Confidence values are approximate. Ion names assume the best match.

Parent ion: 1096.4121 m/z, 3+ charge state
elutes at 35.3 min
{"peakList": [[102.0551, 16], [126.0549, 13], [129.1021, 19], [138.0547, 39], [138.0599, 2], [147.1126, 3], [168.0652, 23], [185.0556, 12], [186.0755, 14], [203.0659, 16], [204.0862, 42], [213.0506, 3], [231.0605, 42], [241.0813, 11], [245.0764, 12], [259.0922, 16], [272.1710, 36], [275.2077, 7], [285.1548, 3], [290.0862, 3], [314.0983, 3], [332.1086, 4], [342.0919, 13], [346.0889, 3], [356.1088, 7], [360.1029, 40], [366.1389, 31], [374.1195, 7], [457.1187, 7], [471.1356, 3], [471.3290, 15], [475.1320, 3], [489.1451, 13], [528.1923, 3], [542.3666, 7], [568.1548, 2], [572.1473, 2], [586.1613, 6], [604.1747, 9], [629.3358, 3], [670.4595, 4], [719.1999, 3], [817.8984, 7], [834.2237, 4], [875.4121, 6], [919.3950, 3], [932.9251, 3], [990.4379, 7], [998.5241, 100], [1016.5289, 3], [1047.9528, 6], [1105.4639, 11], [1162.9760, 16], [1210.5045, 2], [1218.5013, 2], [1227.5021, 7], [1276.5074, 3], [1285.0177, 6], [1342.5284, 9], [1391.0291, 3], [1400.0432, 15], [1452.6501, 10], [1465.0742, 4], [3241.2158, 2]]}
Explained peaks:
* 147.1126 = y1
* 275.2077 = y2
* 471.3290 = y4
* 542.3666 = y5
* 670.4595 = y6
* 629.3358 = y11²⁺
* 817.8984 = y14²⁺
* 875.4121 = y15²⁺
* 932.9251 = y16²⁺
* 990.4379 = y17²⁺
* 1047.9528 = y18²⁺
* 1105.4639 = y19²⁺
* 1162.9760 = y20²⁺
* 1227.5021 = y21²⁺
* 1285.0177 = y22²⁺
* 1342.5284 = y23²⁺
* 1400.0432 = y24²⁺
* 231.0605 = b2
* 360.1029 = b3
* 489.1451 = b4
* 604.1747 = b5
* 719.1999 = b6
* 834.2237 = b7
* 129.1021 = y1-H2O
* 1218.5013 = y21-H2O²⁺
* 1276.5074 = y22-NH3²⁺
* 1391.0291 = y24-H2O²⁺
* 213.0506 = b2-H2O
* 342.0919 = b3-H2O
* 471.1356 = b4-H2O
* 586.1613 = b5-H2O
* 203.0659 = a2
* 332.1086 = a3
* 346.0889 = internal-DDD
* 356.1088 = internal-DEE-H2O
* 374.1195 = internal-DEE
* 475.1320 = internal-EDDD
* 102.0551 = imm. E
Assignment: DDEEDDDEDDDDDDFDDEEAEEKAPVKK - 99%
Modifications: none
Formula: C130H187N31O69
Theoretical neutral mass: 3286.2077 Da
Error: +2.1 ppm
Bond coverage: 19 of 27
Species: Homo sapiens
Measured neutral mass: 3286.214 Da
Residues whose order the peaks leave open: F15-D17, E18-E22, P25-V26

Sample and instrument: The sample was obtained from Homo sapiens. Experimental condition: method: strong cation exchange fractionation; extract: strong cation exchange peptide fraction; fraction: SCX fraction 2. Fragmentation was done with HCD.